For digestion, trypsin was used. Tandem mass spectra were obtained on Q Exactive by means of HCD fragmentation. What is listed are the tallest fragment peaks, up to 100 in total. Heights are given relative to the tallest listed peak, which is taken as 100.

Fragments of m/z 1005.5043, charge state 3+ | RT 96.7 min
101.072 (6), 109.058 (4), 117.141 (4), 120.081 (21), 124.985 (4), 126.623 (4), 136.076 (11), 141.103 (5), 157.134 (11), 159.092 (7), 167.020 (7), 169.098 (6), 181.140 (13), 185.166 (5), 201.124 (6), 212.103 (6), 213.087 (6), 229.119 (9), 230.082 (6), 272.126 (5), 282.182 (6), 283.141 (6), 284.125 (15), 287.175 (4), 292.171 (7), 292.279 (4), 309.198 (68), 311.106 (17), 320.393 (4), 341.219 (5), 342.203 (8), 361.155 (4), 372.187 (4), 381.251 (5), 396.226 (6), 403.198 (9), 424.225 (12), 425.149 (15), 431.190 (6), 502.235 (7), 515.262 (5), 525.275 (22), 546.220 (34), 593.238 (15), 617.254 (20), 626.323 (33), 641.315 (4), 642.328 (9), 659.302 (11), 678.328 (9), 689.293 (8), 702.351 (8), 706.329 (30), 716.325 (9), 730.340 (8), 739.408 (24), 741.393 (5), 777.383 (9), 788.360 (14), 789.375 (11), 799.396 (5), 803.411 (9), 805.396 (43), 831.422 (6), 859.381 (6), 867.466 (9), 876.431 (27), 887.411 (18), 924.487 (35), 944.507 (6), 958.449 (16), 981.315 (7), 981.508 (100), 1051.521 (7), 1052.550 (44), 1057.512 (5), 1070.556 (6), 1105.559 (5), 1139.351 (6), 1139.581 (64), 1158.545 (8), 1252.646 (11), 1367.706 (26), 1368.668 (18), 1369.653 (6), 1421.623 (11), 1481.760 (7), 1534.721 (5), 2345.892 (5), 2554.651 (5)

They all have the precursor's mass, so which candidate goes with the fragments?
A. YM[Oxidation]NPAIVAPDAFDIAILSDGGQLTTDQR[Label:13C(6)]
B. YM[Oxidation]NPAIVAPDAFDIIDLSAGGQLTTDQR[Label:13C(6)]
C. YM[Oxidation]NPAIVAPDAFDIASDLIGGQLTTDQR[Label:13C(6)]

The peptide is YM[Oxidation]NPAIVAPDAFDIIDLSAGGQLTTDQR[Label:13C(6)] (B). The matched b and y ions number 18 for A, 22 for B and 18 for C.

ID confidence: 0.99
Explained peaks: y1 181.140 | y2 309.198 | y3 424.225 | y4 525.275 | y5 626.323 | y6 739.408 | y7 867.466 | y8 924.487 | y9 981.508 | y10 1052.550 | y11 1139.581 | y12 1252.646 | y13 1367.706 | y21 2+ 1105.559 | b2 311.106 | b3 425.149 | b5 593.238 | b6 706.329 | b7 805.396 | b8 876.431 | b13 1421.623 | b14 1534.721 | y2-NH3 292.171 | b3-CH4SO 361.155 | b6-CH4SO 642.328 | b6-NH3 689.293 | b7-CH4SO 741.393 | b7-NH3 788.360 | a6 678.328 | PA-CO internal 141.103 | PA internal 169.098 | LS internal 201.124 | NP internal 212.103 | PD internal 213.087 | DI internal 229.119 | PAI internal 282.182 | NPA internal 283.141 | APD internal 284.125 | DII internal 342.203 | PAIV internal 381.251 | NPAI internal 396.226 | PDAFD internal 546.220 | PDAFDI internal 659.302 | immonium Q 101.072 | immonium F 120.081 | immonium Y 136.076